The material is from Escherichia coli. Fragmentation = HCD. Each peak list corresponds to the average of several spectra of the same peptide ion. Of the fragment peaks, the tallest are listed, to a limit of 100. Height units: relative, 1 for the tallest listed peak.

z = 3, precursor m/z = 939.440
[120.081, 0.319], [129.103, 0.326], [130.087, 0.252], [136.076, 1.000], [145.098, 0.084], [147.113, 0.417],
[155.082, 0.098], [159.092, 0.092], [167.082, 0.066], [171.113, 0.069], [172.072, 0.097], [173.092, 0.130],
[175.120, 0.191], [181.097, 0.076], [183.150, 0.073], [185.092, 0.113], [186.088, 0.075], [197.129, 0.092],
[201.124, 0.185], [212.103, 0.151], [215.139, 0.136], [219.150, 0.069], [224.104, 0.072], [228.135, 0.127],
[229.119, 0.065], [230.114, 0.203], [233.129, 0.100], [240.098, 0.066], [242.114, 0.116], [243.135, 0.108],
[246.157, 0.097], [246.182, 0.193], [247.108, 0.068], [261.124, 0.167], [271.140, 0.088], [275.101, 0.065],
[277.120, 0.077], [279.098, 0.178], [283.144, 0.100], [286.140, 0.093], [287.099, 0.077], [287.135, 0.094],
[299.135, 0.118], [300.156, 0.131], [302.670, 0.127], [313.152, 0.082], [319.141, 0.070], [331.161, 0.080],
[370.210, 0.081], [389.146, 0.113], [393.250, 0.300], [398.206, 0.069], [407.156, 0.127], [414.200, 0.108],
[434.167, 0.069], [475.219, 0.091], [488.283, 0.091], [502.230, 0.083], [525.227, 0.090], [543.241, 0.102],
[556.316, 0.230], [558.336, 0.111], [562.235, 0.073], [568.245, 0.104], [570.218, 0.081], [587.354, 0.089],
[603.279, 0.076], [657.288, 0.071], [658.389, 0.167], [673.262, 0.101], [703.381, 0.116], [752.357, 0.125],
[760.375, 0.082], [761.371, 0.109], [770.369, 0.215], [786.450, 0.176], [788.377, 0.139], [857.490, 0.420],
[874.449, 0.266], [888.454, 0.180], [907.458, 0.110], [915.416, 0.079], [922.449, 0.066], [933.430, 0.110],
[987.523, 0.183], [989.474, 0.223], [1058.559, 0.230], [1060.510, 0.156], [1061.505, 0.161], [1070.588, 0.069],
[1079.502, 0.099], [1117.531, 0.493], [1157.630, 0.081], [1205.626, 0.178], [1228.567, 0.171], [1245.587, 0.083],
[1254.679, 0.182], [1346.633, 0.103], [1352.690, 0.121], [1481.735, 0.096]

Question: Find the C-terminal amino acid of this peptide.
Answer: That is lysine (K).

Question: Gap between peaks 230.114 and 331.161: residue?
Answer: The spacing comes out at 101.047. That corresponds to threonine (T), residue mass 101.048.

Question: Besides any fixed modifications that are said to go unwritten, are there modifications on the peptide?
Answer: No, there is none to report.

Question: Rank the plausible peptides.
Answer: ATGTTEGGLYQYDLTQGADGNFYFVK
Reliability: very strong

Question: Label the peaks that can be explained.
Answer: 147.113 (y1+), 246.182 (y2+), 393.250 (y3+), 197.129 (y3++), 556.316 (y4+), 703.381 (y5+), 874.449 (y7+), 989.474 (y8+), 1060.510 (y9+), 1117.531 (y10+), 1245.587 (y11+), 1346.633 (y12+), 173.092 (b2+), 230.114 (b3+), 331.161 (b4+), 788.377 (b9+), 1079.502 (b11+), 129.103 (y1-H2O+), 130.087 (y1-NH3+), 1228.567 (y11-NH3+), 155.082 (b2-H2O+), 212.103 (b3-H2O+), 313.152 (b4-H2O+), 414.200 (b5-H2O+), 543.241 (b6-H2O+), 657.288 (b8-H2O+), 770.369 (b9-H2O+), 145.098 (a2+), 760.375 (a9+), 171.113 (internal GL), 172.072 (internal GN), 186.088 (internal QG), 201.124 (internal DL-CO), 215.139 (internal LT), 228.135 (internal GGL), 229.119 (internal DL), 279.098 (internal YD), 287.099 (internal DGN), 287.135 (internal TQG), 319.141 (internal GNF), 407.156 (internal QYD), 434.167 (internal DGNF), 570.218 (internal YQYD), 120.081 (immonium F), 136.076 (immonium Y), 1061.505 (y9+ isotope)

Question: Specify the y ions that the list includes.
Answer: y1, y2, y3, y4, y5, y7, y8, y9, y10, y11 and y12.

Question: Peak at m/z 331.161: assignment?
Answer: m/z 331.161, ion b4+, the first 4 residues (ATGT), charge 1+.

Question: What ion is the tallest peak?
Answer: The signal at m/z 136.076 corresponds to immonium Y, namely the immonium ion of tyrosine.

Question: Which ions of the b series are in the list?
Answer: b2, b3, b4, b9 and b11.